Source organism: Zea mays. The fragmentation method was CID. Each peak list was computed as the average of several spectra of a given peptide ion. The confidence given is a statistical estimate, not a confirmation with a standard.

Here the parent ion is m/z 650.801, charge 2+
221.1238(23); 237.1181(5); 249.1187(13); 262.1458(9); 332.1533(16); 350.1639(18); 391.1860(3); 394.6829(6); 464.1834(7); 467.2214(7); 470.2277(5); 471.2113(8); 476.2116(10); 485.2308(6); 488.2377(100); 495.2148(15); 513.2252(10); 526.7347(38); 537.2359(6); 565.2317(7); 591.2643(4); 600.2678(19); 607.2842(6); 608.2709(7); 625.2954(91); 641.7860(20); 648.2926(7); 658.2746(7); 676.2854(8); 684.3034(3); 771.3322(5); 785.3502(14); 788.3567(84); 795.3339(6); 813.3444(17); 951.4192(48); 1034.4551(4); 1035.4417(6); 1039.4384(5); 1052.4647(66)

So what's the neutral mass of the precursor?
1299.587 Da = 2 × (m/z − 1.00728).

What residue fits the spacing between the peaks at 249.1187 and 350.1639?
With a residue mass of 101.0477, threonine (T) matches the gap of 101.0452.

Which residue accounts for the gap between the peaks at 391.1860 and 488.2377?
The gap equals 97.0517 and corresponds to proline (P), which has a residue mass of 97.0528.

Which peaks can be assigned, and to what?
a2	221.12
b2	249.12
y2	262.15
b3-H2O	332.15
b3	350.16
y3	391.19
y6²⁺	394.68
internal YYH	464.18
y4-H2O	470.23
y4-NH3	471.21
y7²⁺	476.21
a4	485.23
y4	488.24
b4-H2O	495.21
b4	513.23
y8²⁺	526.73
internal TYYH	565.23
y9-H2O²⁺	591.26
y9²⁺	600.27
y5-H2O	607.28
y5-NH3	608.27
y5	625.30
p-H2O²⁺	641.79
a5	648.29
b5-H2O	658.27
b5	676.29
y6-NH3	771.33
a6	785.35
y6	788.36
b6-H2O	795.33
b6	813.34
y7	951.42
y8-H2O	1034.46
y8-NH3	1035.44
b8	1039.44
y8	1052.46

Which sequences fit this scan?
TFTYYHPESR
Match probability: 99%
Not ruled out: n/a

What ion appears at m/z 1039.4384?
m/z 1039.4384 is labelled b8, which refers to the first 8 residues (TFTYYHPE), charge 1+.

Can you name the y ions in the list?
y2, y3, y4, y5, y6, y7, y8 and y9.

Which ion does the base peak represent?
m/z 488.2377 is assigned as y4, that is, the last 4 residues (PESR), charge 1+.